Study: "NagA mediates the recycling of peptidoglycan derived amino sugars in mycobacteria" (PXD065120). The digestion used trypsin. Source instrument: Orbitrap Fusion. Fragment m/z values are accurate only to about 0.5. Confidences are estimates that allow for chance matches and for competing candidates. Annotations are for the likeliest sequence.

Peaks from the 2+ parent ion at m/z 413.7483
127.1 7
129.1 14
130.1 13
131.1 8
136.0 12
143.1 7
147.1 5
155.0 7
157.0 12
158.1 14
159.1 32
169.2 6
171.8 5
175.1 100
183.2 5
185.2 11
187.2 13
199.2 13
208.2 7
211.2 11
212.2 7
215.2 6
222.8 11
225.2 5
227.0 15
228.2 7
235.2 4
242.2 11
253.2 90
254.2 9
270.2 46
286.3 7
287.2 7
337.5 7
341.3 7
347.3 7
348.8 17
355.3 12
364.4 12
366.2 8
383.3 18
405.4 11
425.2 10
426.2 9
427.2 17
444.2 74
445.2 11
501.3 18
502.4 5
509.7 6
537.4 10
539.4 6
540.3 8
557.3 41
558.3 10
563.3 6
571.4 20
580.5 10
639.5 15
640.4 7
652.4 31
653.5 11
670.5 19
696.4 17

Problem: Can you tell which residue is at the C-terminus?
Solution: Residue: arginine (R).

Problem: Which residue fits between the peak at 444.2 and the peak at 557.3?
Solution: gap=113.1; residue=leucine or isoleucine (L/I); residue mass=113.1

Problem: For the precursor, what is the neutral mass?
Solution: It is 825.482 Da, since (m/z − 1.00728) × 2 gives that value.

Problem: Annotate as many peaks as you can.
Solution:
m/z 157.0: y1-H2O
m/z 158.1: y1-NH3
m/z 175.1: y1
m/z 222.8: y4²⁺
m/z 242.2: a2
m/z 253.2: b2-NH3
m/z 270.2: b2
m/z 347.3: y3
m/z 355.3: a3
m/z 366.2: b3-NH3
m/z 383.3: b3
m/z 427.2: y4-NH3
m/z 444.2: y4
m/z 445.2: y4+i
m/z 537.4: b5
m/z 539.4: y5-H2O
m/z 540.3: y5-NH3
m/z 557.3: y5
m/z 558.3: y5+i
m/z 652.4: b6
m/z 653.5: b6+i

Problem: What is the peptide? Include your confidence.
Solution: LRIPGDR (99%)

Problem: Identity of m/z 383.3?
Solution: Ion: b3. m/z: 383.3. Corresponds to the first 3 residues (LRI), charge 1+.

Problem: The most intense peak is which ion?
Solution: That's y1 at m/z 175.1, in other words the last residue (R), charge 1+.

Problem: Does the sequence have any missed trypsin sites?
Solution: 1 found, after R2.

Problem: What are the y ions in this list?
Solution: y1, y3, y4 and y5.